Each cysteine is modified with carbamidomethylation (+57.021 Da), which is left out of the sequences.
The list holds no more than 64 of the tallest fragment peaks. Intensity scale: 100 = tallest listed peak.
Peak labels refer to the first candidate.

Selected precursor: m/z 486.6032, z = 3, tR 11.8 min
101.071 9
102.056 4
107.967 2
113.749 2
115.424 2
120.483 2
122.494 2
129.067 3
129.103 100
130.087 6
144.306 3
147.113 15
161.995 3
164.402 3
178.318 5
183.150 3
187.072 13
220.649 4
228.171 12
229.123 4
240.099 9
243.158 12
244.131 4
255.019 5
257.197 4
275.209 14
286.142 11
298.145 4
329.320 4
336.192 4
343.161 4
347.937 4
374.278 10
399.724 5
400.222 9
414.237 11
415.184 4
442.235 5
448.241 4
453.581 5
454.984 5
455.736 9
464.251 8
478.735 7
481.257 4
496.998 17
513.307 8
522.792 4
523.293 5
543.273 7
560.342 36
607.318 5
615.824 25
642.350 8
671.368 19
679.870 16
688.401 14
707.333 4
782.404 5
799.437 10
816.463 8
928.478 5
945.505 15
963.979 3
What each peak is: 147.113 -> y1 +K | 275.209 -> y2 +K | 374.278 -> y3 +V | 560.342 -> y5 +GE | 688.401 -> y6 +Q | 816.463 -> y7 +Q | 945.505 -> y8 +E | 522.792 -> y9^2 +V | 615.824 -> y11^2 +DA | 679.870 -> y12^2 +K | 453.581 -> y12^3 | 228.171 -> b2 +VK | 414.237 -> b4 +DA | 513.307 -> b5 +V | 642.350 -> b6 +E | 129.103 -> y1-H2O | 130.087 -> y1-NH3 | 257.197 -> y2-H2O | 243.158 -> y4-H2O^2 | 336.192 -> y6-NH3^2 | 799.437 -> y7-NH3 | 400.222 -> y7-NH3^2 | 928.478 -> y8-NH3 | 464.251 -> y8-H2O^2 | 187.072 -> internal DA | 244.131 -> internal KD | 286.142 -> internal DAV | 415.184 -> internal DAVE | 101.071 -> Imm-Q | 102.056 -> Imm-E | 523.293 -> y9^2 M+1
Top candidate: VKDAVEQQGEVKK
Estimated probability: 0.99
Elemental formula: C62H108N18O22
Error: -0.5 ppm
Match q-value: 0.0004
Protein: Cell growth-regulating nucleolar protein (LYAR, Q9NX58)
Position in protein: 174-186
Species: Homo sapiens
Residues the ladder does not order: D3-A4, G9-E10

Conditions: Derived from Homo sapiens. Sample conditions: strain: HepG2; material: cell lysate; extract: biotinylated RNA probe streptavidin pull-down; fraction: gel band 03. Digestion protease: trypsin. MS instrument: Orbitrap Fusion Lumos.